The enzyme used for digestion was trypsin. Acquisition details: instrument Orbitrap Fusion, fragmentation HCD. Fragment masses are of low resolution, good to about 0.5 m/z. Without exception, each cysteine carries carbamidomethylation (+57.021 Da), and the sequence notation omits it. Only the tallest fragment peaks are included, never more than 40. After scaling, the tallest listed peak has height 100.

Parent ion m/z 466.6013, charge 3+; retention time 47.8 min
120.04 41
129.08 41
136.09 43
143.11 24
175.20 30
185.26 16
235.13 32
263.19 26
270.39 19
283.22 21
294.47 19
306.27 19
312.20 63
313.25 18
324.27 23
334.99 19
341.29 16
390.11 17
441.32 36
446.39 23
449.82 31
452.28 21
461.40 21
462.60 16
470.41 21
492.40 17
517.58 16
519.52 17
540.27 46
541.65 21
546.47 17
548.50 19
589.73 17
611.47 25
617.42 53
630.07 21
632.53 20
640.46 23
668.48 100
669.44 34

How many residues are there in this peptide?
The peptide is 12 residues long.

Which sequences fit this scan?
KLVEFLGAVEHR
Confidence in the match: 99%

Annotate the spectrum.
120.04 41 imm F
129.08 41 ?
136.09 43 ?
143.11 24 ?
175.20 30 y1
185.26 16 ?
235.13 32 ?
263.19 26 ?
270.39 19 ?
283.22 21 ?
294.47 19 ?
306.27 19 y5^2+
312.20 63 y2
313.25 18 ?
324.27 23 b3-NH3
334.99 19 y6^2+
341.29 16 b3
390.11 17 ?
441.32 36 y3
446.39 23 ?
449.82 31 ?
452.28 21 ?
461.40 21 ?
462.60 16 ?
470.41 21 b4
492.40 17 ?
517.58 16 ?
519.52 17 ?
540.27 46 y4
541.65 21 ?
546.47 17 ?
548.50 19 ?
589.73 17 ?
611.47 25 y5
617.42 53 b5
630.07 21 ?
632.53 20 ?
640.46 23 ?
668.48 100 y6
669.44 34 y6 isotope

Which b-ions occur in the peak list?
b3, b4 and b5.

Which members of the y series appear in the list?
y1, y2, y3, y4, y5 and y6.

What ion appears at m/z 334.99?
The peak at m/z 334.99 is y6^2+: the last 6 residues (GAVEHR), charge 2+.